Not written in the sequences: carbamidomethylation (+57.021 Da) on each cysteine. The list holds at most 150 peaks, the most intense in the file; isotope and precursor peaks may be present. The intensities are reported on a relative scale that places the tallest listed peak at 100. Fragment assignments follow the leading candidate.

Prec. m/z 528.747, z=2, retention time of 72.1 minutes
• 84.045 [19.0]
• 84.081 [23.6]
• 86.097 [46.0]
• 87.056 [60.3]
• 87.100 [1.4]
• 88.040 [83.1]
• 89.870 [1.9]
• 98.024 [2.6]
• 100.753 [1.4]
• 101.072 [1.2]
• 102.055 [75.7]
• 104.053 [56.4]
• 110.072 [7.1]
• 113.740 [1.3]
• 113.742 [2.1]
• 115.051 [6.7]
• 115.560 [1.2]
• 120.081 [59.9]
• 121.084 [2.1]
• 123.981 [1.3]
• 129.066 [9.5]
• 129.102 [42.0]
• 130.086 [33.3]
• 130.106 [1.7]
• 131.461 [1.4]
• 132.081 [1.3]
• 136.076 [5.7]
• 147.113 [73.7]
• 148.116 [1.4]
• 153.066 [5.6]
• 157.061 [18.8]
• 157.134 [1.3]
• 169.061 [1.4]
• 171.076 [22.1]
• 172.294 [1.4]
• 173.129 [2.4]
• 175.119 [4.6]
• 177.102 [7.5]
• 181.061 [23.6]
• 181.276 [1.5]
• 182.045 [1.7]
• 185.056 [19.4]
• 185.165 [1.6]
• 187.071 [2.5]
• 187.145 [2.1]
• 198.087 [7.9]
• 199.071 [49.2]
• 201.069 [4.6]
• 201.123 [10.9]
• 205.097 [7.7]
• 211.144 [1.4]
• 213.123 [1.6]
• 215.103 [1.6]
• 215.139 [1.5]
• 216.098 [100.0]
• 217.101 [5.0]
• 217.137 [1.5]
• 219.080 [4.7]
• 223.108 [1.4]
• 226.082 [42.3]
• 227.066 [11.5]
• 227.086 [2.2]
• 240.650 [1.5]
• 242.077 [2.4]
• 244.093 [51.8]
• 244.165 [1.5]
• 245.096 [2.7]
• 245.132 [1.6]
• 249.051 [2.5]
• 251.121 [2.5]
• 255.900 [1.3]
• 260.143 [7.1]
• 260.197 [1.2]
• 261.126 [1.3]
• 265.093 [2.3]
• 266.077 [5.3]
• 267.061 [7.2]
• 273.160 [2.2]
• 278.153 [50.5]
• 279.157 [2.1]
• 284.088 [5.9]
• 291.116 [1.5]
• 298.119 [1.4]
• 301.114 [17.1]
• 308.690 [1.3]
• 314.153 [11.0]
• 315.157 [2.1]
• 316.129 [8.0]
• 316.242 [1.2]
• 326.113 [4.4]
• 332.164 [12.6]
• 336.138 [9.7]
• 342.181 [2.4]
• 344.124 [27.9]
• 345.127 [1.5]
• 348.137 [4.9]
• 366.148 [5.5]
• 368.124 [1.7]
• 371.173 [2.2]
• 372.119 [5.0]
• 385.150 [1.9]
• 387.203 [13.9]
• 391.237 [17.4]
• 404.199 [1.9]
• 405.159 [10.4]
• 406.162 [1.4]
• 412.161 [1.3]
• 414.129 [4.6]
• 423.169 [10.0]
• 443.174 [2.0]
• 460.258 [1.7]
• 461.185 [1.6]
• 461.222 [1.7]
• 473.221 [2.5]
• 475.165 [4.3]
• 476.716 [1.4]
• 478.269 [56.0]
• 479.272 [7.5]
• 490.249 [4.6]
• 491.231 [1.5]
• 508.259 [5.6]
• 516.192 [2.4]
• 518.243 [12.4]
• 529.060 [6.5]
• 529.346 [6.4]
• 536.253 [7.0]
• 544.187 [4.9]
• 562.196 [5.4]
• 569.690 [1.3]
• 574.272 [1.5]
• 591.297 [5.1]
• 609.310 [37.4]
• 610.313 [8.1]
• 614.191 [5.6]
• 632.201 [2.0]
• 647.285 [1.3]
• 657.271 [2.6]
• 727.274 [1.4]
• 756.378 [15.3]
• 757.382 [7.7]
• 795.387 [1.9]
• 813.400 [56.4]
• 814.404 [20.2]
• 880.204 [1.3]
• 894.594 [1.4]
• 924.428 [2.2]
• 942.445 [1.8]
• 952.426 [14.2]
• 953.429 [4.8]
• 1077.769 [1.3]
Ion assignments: {"84.045": "Imm-E-H2O", "84.081": "Imm-K-NH3", "86.097": "Imm-L/I", "87.056": "a1", "87.100": "Imm-L/I+i", "102.055": "Imm-E", "104.053": "Imm-M", "120.081": "Imm-F", "121.084": "Imm-F+i", "129.102": "y1-H2O", "130.086": "y1-NH3", "130.106": "y1-H2O+i", "147.113": "y1", "148.116": "y1+i", "169.061": "int(EG-H2O)", "173.129": "int(SL-CO)", "177.102": "int(GF-CO)", "187.071": "int(EG)", "201.069": "int(MS-H2O)", "201.123": "int(SL)", "205.097": "int(GF)", "216.098": "a2", "217.101": "a2+i", "217.137": "int(LM-CO)", "219.080": "int(MS)", "226.082": "b2-H2O", "227.066": "b2-NH3", "227.086": "b2-H2O+i", "244.093": "b2", "245.096": "b2+i", "245.132": "int(LM)", "260.143": "y2-H2O", "261.126": "y2-NH3", "278.153": "y2", "279.157": "y2+i", "284.088": "b3-NH3", "301.114": "b3", "314.153": "int(MSL-H2O)", "315.157": "int(MSL-H2O)+i", "332.164": "int(MSL)", "336.138": "int(GFM)", "348.137": "int(FMS-H2O)", "366.148": "int(FMS)", "391.237": "y3", "423.169": "int(GFMS)", "460.258": "y4-H2O", "478.269": "y4", "479.272": "y4+i", "562.196": "b5-NH3", "591.297": "y5-H2O", "609.310": "y5", "610.313": "y5+i", "756.378": "y6", "757.382": "y6+i", "795.387": "y7-H2O", "813.400": "y7", "814.404": "y7+i", "924.428": "y8-H2O", "942.445": "y8"}
Best hit: NEGFMSLMK
ID confidence: 0.99
Chemical formula: C45H73N11O14S2
Calculated mass: 1055.4780 Da
Bonds covered: 8 of 8
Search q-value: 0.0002
Order not shown by the fragments: none

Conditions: Enzymatic digestion was performed using trypsin. Spectra from Q Exactive.